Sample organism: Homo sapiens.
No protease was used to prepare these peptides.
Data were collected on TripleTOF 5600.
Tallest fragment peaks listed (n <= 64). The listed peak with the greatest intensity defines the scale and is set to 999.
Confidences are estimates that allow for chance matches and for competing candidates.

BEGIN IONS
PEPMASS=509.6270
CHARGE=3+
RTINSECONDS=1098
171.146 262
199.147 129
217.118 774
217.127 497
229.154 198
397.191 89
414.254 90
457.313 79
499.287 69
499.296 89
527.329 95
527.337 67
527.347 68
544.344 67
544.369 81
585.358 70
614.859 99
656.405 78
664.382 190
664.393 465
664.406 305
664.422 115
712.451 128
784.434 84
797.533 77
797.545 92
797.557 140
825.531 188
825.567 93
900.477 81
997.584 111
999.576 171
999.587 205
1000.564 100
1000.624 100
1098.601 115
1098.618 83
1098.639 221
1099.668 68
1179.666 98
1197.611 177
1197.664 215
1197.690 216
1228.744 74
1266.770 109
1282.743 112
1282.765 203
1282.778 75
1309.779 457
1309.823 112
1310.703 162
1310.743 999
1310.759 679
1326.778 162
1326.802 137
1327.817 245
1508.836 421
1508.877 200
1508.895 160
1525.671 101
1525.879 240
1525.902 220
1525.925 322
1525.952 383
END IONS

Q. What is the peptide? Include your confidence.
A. GLRSLKGIGDEALPT
Match probability: 0.99

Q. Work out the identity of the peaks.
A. 217.118 = y2; 414.254 = b4; 499.296 = b10²⁺; 527.329 = b5; 712.451 = b7; 797.545 = a8; 825.531 = b8; 997.584 = b10; 1179.666 = b12-H2O; 1197.664 = b12; 1282.743 = a13; 1310.743 = b13

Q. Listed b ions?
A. b4, b5, b7, b8, b10, b12 and b13.

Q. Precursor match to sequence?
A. With a calculated m/z of 509.6227, the error comes to +8.3 ppm.

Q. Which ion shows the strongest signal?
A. The peak at m/z 1310.743 is the ion b13, which here means the first 13 residues (GLRSLKGIGDEAL), charge 1+.